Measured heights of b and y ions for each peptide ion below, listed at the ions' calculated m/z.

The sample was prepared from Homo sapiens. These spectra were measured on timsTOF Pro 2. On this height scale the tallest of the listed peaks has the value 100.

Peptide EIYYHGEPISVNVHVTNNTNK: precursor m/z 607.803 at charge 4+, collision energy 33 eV
• 261.1557,10.9% = y2
• 362.2034,32.8% = y3
• 406.1973,73.9% = b3
• 464.2358,41.2% = y8^2
• 476.2463,10.1% = y4
• 570.7914,100.0% = y10^2
• 590.2892,25.2% = y5
• 620.3256,55.5% = y11^2
• 663.8417,69.7% = y12^2
• 691.3369,48.7% = y6
• 706.3195,18.5% = b5
• 720.3837,64.7% = y13^2
• 768.9101,42.0% = y14^2
• 790.4053,44.5% = y7
• 892.3835,9.2% = b7
• 927.4643,20.2% = y8
• 930.4716,18.5% = y17^2
• 1140.5756,10.1% = y10

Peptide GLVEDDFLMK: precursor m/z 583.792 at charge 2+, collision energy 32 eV
• 278.1533,30.7% = y2
• 391.2374,33.3% = y3
• 538.3058,84.0% = y4
• 653.3327,49.3% = y5
• 768.3597,100.0% = y6
• 776.3461,72.0% = b7
• 897.4022,48.0% = y7
• 996.4706,16.0% = y8

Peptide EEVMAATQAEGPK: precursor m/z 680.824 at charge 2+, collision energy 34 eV
• 244.1656,19.0% = y2
• 259.0925,35.3% = b2
• 301.1870,26.1% = y3
• 358.1609,54.9% = b3
• 430.2296,20.3% = y4
• 501.2668,16.3% = y5
• 560.2385,30.1% = b5
• 629.3253,21.6% = y6
• 631.2756,29.4% = b6
• 730.3730,15.7% = y7
• 801.4101,100.0% = y8
• 872.4472,40.5% = y9
• 1003.4877,7.8% = y10
• 1102.5562,7.8% = y11

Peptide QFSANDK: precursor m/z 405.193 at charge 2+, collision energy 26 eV
• 262.1397,9.9% = y2
• 363.1663,8.9% = b3
• 376.1827,50.7% = y3
• 447.2198,37.1% = y4
• 534.2518,100.0% = y5
• 663.2733,8.4% = b6
• 681.3203,13.1% = y6

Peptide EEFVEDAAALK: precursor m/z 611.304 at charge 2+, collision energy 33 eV
• 259.0925,49.7% = b2
• 260.1969,12.7% = y2
• 331.2340,34.0% = y3
• 402.2711,26.0% = y4
• 406.1609,32.0% = b3
• 473.3082,13.6% = y5
• 505.2293,10.9% = b4
• 588.3351,31.1% = y6
• 717.3777,100.0% = y7
• 749.2988,8.9% = b6
• 816.4462,38.2% = y8
• 891.3730,6.8% = b8
• 962.4102,3.0% = b9
• 963.5146,21.6% = y9
• 1075.4943,5.9% = b10